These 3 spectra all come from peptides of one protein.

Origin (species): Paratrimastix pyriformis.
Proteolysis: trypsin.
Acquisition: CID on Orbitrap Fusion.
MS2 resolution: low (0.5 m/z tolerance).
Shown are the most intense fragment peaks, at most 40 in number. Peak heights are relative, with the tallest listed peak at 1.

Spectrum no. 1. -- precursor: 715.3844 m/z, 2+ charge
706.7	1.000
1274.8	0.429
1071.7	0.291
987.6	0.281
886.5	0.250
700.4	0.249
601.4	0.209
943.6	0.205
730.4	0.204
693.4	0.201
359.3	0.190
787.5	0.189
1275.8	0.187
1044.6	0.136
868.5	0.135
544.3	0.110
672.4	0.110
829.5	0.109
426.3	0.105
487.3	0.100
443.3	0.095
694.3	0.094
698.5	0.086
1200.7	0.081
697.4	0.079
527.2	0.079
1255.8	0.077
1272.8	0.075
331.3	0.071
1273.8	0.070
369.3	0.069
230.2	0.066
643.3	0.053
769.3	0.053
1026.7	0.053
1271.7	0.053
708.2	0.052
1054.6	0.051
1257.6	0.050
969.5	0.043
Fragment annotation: {"443.3": "y4", "544.3": "y5", "643.3": "y6", "730.4": "y7", "829.5": "y8", "943.6": "y9", "1071.7": "y10", "359.3": "b1", "487.3": "b2", "601.4": "b3", "700.4": "b4", "787.5": "b5", "886.5": "b6", "987.6": "b7", "1044.6": "b8", "1255.8": "b10", "369.3": "y3-NH3", "426.3": "y4-NH3", "1054.6": "y10-NH3", "769.3": "b5-H2O", "868.5": "b6-H2O", "969.5": "b7-H2O", "1026.7": "b8-H2O", "331.3": "a1", "672.4": "a4", "706.7": "prec-H2O++"}
Leading candidate: [TMT6plex]-EQNVSVTGPNR
Chance of being right: 99%

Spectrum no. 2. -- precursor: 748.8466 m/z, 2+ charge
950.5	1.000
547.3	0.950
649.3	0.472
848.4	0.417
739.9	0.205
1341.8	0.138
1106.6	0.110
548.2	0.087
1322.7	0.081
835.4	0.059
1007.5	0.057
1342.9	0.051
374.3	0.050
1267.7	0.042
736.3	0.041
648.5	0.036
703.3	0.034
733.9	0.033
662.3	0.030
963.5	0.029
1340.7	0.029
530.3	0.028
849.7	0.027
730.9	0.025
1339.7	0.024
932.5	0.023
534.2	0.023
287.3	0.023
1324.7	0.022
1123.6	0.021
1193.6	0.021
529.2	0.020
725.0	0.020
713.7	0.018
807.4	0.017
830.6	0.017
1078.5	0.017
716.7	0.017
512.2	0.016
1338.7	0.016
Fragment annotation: {"547.3": "y5", "662.3": "y6", "848.4": "y8", "963.5": "y9", "1123.6": "y10", "287.3": "b1", "374.3": "b2", "534.2": "b3", "649.3": "b4", "736.3": "b5", "835.4": "b6", "950.5": "b7", "1007.5": "b8", "1106.6": "b9", "1193.6": "b10", "1322.7": "b11", "529.2": "y5-H2O", "530.3": "y5-NH3", "932.5": "b7-H2O", "739.9": "prec-H2O++", "548.2": "y5 13C"}
Leading candidate: [TMT6plex]-GSC[Carbamidomethyl]DSVDGVSER
Chance of being right: 99%

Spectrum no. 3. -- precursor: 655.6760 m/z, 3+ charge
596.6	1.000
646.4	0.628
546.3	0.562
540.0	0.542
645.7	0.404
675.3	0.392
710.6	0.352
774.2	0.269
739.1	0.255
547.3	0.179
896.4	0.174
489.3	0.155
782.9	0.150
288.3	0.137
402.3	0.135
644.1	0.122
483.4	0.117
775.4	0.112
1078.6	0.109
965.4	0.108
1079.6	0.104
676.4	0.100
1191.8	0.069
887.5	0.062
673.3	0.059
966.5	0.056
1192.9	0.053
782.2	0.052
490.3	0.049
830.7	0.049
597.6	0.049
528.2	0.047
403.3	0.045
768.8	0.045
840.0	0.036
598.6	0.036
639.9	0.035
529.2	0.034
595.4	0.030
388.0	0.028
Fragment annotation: {"288.3": "y2", "402.3": "y3", "489.3": "y4", "546.3": "y5", "675.3": "y6", "887.5": "y8", "673.3": "b5", "965.4": "b7", "483.4": "b7++", "1078.6": "b8", "540.0": "b8++", "1191.8": "b9", "596.6": "b9++", "645.7": "b10++", "710.6": "b11++", "739.1": "b12++", "782.9": "b13++", "896.4": "b15++", "528.2": "y5-H2O", "403.3": "y3 13C", "490.3": "y4 13C", "547.3": "y5 13C", "676.4": "y6 13C", "966.5": "b7 13C", "1192.9": "b9 13C"}
Leading candidate: [TMT6plex]-AGDAEYELLVEGSNLR
Chance of being right: 99%

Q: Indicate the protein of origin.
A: DNA-directed RNA polymerase subunit (PAPYR_1199, A0ABQ8UWU1).

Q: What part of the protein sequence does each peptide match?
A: EQNVSVTGPNR (1221-1231), AGDAEYELLVEGSNLR (1278-1293), GSCDSVDGVSER (1395-1406).

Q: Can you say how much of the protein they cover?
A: The peptides include 39 of the 1470 residues of the protein (3%).